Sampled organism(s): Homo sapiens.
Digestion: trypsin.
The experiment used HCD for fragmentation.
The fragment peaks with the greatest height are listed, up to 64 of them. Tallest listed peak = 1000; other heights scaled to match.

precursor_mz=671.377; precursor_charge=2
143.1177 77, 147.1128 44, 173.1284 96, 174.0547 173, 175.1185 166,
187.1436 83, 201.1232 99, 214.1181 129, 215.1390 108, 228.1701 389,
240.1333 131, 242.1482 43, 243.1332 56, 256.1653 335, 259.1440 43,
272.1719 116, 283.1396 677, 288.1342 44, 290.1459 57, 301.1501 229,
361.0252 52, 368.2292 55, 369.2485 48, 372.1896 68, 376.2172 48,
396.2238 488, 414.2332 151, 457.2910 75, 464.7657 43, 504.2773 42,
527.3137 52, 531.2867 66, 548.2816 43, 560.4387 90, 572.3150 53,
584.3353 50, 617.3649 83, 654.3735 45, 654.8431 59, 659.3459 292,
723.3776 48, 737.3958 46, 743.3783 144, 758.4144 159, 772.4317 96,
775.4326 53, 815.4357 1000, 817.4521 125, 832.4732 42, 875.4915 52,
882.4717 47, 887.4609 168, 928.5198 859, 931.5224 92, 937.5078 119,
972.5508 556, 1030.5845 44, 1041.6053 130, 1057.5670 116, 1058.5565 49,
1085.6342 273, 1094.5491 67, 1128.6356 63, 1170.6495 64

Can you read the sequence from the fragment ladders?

Precursor m/z 671.377, charge 2+, neutral mass 1340.739 Da.

y series, read from the C-terminus, starting from water plus a proton (19.018):
y1 175.1185: +156.1007 = R
y2 290.1459: +115.0274 = D
y4 531.2867: +241.1408 = a gap that fits L/I + Q (order open)
y5 659.3459: +128.0592 = Q
y6 758.4144: +99.0685 = V
y7 815.4357: +57.0213 = G
y8 928.5198: +113.0841 = L/I
y9 1041.6053: +113.0855 = L/I
y10 1128.6356: +87.0303 = S
Remainder from the last y ion to MH+: 213.11 = a gap that fits G + R, or N + V (order open)

With a proton (1.007) as the starting point, the b ladder from the N-terminus reads:
b2 214.1181: +213.1108 = a gap that fits G + R, or N + V (order open)
b3 301.1501: +87.0320 = S
b4 414.2332: +113.0831 = L/I
b5 527.3137: +113.0805 = L/I
b6 584.3353: +57.0216 = G

What the steps support is [213.1108 Da]SLLGVQ[241.1408 Da]DR; they leave the rest open. Any L could be I.

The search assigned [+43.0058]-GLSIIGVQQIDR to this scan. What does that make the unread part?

The gap of 213.1108 is [+43.0058]-GL, calculated 213.111.
The gap of 241.1408 is QI, calculated 241.143.
Calculated mass 1340.741 Da; observed 1340.739 Da.

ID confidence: secure
Ion assignments: y1 = 175.1185 | y2 = 290.1459 | y4 = 531.2867 | y5 = 659.3459 | y6 = 758.4144 | y7 = 815.4357 | y8 = 928.5198 | y8(2+) = 464.7657 | y9 = 1041.6053 | y10 = 1128.6356 | b2 = 214.1181 | b3 = 301.1501 | b4 = 414.2332 | b5 = 527.3137 | b6 = 584.3353 | b3-H2O = 283.1396 | b4-H2O = 396.2238 | int(LS-CO) = 173.1284 | int(LS) = 201.1232 | int(QI) = 242.1482